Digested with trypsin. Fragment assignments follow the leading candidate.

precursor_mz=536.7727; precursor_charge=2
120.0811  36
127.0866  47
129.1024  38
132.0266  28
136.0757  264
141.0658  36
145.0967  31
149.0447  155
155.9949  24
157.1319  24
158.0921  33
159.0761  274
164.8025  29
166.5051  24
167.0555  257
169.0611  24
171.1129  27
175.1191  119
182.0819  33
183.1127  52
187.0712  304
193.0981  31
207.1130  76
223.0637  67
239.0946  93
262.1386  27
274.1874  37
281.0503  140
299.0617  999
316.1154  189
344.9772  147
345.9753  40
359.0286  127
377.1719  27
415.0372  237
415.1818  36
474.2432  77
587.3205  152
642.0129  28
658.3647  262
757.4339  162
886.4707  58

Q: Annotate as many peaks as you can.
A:
175.12,y1 +R
474.24,y4 +NNA
587.32,y5 +L
658.36,y6 +A
757.43,y7 +V
886.47,y8 +E
187.07,b2 +DA
316.12,b3 +E
415.18,b4 +V
158.09,y1-NH3
169.06,b2-H2O
159.08,a2

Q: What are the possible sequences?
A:
#1 DAEVALNNAR [confident]

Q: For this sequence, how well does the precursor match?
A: Calculation gives m/z 536.7727, hence an error of 0.0 ppm.